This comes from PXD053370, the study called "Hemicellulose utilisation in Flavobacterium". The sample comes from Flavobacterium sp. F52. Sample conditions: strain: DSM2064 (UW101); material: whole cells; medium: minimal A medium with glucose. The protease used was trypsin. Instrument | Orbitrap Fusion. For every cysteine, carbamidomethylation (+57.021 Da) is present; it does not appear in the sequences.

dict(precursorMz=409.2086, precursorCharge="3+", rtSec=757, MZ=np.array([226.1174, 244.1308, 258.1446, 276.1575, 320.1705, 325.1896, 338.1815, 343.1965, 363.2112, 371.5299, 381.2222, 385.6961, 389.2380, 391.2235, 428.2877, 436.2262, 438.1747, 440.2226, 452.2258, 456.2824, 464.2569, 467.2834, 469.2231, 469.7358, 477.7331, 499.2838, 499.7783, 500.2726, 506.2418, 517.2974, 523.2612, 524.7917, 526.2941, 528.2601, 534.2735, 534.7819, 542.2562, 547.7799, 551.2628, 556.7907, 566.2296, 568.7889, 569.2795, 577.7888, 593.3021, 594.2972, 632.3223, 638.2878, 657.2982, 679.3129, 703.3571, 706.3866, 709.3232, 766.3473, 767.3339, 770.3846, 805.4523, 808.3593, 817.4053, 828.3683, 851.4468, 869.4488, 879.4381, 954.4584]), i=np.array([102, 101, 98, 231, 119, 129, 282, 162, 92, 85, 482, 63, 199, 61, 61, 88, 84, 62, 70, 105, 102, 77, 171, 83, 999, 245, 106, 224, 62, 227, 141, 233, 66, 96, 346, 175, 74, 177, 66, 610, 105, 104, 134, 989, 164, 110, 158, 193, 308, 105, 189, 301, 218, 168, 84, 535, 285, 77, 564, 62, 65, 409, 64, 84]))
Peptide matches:
1. ASLHNADQIEK [0.99]
Precursor mass error: -4.8 ppm | Bonds covered: 9 of 10 | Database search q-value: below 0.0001 | Order taken from the database: E10-K11
Ions assigned: 276.1575: y2 +EK, 389.2380: y3 +I, 517.2974: y4 +Q, 632.3223: y5 +D, 703.3571: y6 +A, 817.4053: y7 +N, 954.4584: y8 +H, 477.7331: y8^2+, 534.2735: y9^2+ +L, 577.7888: y10^2+ +S, 523.2612: b5, 594.2972: b6 +A, 709.3232: b7 +D, 258.1446: y2-H2O, 499.2838: y4-H2O, 500.2726: y4-NH3, 469.2231: y8-NH3^2+, 568.7889: y10-H2O^2+, 569.2795: y10-NH3^2+, 320.1705: internal-SLH-H2O, 338.1815: internal-SLH, 436.2262: internal-LHNA, 438.1747: internal-HNAD, 452.2258: internal-SLHN
Likely also present: IDKVIEM[Oxidation]PHK (3+), giving 381.2222: y3, 456.2824: b4, 528.2601: y4, 657.2982: y5, 770.3846: y6, 869.4488: y7